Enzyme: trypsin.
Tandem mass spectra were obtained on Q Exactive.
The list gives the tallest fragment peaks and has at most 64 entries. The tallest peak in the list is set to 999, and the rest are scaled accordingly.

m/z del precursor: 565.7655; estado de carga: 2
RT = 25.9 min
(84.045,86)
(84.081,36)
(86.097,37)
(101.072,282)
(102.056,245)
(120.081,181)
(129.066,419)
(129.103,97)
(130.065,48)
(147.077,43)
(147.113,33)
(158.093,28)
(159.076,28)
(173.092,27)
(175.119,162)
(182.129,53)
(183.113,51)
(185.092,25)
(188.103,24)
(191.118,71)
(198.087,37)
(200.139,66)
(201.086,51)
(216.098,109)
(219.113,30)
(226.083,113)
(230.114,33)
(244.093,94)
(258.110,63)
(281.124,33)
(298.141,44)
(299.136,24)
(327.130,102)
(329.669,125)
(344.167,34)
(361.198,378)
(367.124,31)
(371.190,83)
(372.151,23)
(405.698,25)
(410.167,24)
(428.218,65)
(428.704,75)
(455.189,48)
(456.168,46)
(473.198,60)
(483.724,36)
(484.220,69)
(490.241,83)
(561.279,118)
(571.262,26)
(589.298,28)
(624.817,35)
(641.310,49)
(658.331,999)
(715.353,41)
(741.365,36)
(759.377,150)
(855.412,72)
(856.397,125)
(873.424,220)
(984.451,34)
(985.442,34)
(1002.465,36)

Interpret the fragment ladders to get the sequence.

Neutral precursor mass: 1129.516 Da, from m/z 565.7655 at charge 2+.

y-ion series, C-terminus onward, starting at 19.018 (water plus a proton):
y1 175.119: +156.101 = R
y2 361.198: +186.079 = W
y3 490.241: +129.043 = E
y4 561.279: +71.038 = A
y5 658.331: +97.052 = P
y6 759.377: +101.046 = T
y7 873.424: +114.047 = N
y8 1002.465: +129.041 = E
Remainder from the last y ion to MH+: 128.06 = tentatively Q, or A + G, order unknown

Stepping through the b ions from the N-terminus, beginning from a proton (1.007):
b ion 129.066: +128.059 = tentatively Q, or A + G, order unknown
b ion 258.110: +129.044 = E
b ion 372.151: +114.041 = N
b ion 473.198: +101.047 = T

Sequence with mass gaps: [128.059 Da]ENTPAEWR.

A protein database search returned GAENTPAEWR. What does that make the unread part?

GA weighs 128.059, for the gap of 128.059.
Peptide mass: 1129.515 Da (calculated).

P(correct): 99%
Peak assignments: 175.119 is y1 | 361.198 is y2 | 490.241 is y3 | 561.279 is y4 | 658.331 is y5 | 329.669 is y5++ | 759.377 is y6 | 873.424 is y7 | 1002.465 is y8 | 129.066 is b2 | 258.110 is b3 | 372.151 is b4 | 473.198 is b5 | 158.093 is y1-NH3 | 641.310 is y5-NH3 | 741.365 is y6-H2O | 371.190 is y6-H2O++ | 855.412 is y7-H2O | 856.397 is y7-NH3 | 428.704 is y7-NH3++ | 984.451 is y8-H2O | 985.442 is y8-NH3 | 455.189 is b5-H2O | 456.168 is b5-NH3 | 101.072 is a2 | 230.114 is a3 | 173.092 is internal-AE-CO | 188.103 is internal-NT-CO | 198.087 is internal-NT-H2O | 201.086 is internal-AE | 216.098 is internal-NT | 226.083 is internal-EN-H2O | 244.093 is internal-EN | 298.141 is internal-PAE | 484.220 is internal-PAEW | 84.045 is imm. E-H2O | 102.056 is imm. E